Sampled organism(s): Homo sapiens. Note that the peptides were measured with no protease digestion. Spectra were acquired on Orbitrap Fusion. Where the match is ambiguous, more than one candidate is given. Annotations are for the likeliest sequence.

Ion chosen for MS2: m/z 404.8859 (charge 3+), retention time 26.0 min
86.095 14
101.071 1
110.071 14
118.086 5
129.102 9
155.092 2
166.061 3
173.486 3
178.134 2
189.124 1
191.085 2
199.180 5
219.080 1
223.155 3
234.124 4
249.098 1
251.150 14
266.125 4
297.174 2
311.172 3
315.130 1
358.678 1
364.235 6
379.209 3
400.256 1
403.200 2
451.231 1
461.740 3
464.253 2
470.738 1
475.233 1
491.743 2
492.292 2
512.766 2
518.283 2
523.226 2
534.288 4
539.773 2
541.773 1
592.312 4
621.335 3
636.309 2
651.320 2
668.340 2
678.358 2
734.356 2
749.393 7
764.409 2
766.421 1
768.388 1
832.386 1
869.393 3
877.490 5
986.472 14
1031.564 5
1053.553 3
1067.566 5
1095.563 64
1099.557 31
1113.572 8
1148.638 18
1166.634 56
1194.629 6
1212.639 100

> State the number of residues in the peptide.
The peptide is 11 residues long.

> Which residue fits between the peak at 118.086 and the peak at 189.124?
For a gap of 71.038, the match is alanine (A), with residue mass 71.037.

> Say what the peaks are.
86.10 (immonium L/I) | 101.07 (immonium Q) | 110.07 (immonium H) | 118.09 (y1) | 189.12 (y2) | 199.18 (a2) | 311.17 (b5²⁺) | 315.13 (QEG internal) | 364.24 (b3) | 379.21 (LHQ internal) | 400.26 (y4-CH4SO) | 464.25 (y4) | 492.29 (b4) | 512.77 (b9²⁺) | 539.77 (b10-NH3²⁺) | 541.77 (y10-NH3²⁺) | 592.31 (y6) | 621.34 (b5) | 678.36 (b6) | 749.39 (b7) | 832.39 (y8-NH3) | 877.49 (b8) | 986.47 (y9) | 1031.56 (b10-CH4SO) | 1067.57 (a10) | 1095.56 (b10) | 1099.56 (y10) | 1212.64 (precursor)

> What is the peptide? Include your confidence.
LLHQEGAKM(ox)AV, 0.99